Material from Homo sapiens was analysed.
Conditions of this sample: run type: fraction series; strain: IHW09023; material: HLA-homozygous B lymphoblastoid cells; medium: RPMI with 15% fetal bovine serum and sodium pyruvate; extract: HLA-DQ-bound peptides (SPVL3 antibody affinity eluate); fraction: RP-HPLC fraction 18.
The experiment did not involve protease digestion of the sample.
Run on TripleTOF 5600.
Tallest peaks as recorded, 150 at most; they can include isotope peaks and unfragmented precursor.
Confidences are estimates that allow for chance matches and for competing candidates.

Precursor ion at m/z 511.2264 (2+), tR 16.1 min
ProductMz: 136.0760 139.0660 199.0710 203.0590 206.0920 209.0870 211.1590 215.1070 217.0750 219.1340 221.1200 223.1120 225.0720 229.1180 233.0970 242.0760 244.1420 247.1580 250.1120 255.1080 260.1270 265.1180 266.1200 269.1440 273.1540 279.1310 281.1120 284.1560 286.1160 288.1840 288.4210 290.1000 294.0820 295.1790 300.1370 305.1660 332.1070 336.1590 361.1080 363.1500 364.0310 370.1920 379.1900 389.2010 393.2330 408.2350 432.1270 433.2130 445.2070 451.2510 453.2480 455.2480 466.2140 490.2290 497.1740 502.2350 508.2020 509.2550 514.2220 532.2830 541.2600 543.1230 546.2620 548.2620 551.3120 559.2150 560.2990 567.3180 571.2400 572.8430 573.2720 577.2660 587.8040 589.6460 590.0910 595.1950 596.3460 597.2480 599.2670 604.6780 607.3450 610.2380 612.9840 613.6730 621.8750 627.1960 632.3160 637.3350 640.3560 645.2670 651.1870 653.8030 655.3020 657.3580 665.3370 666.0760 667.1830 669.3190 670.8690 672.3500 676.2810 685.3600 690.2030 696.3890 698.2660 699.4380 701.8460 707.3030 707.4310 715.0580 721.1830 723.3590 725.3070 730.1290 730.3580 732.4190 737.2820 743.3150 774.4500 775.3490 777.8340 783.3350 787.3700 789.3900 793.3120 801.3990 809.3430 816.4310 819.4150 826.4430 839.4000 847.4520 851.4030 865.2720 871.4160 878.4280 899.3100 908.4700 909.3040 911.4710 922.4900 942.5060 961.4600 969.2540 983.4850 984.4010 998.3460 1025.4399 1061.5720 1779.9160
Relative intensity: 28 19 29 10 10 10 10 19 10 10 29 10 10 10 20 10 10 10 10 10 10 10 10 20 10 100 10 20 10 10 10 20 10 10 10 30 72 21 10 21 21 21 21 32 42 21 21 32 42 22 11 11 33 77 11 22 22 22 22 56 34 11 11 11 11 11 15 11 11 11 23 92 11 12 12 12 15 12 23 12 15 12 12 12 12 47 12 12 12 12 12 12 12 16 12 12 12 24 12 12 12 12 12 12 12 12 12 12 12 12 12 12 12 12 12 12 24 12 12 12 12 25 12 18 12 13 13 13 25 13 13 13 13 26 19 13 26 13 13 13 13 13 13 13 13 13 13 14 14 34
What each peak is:
279.1310  y2
336.1590  y3
433.2130  y4
490.2290  y5
577.2660  y6
819.4150  y8
332.1070  b3
445.2070  b4
743.3150  b8
672.3500  y7-H2O
801.3990  y8-H2O
514.2220  b5-H2O
571.2400  b6-H2O
725.3070  b8-H2O
502.2350  p-H2O²⁺
136.0760  imm Y
Putative peptide: DSELSGPGPY
Estimated probability: 0.99
Also possible: none close
Modified residues: none
Intensity explained: 22%
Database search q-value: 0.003
From protein: Carabin (TBC1D10C, Q8IV04)
Location: 25-34
Taxon: Homo sapiens
Order taken from the database: D1-S2, P9-Y10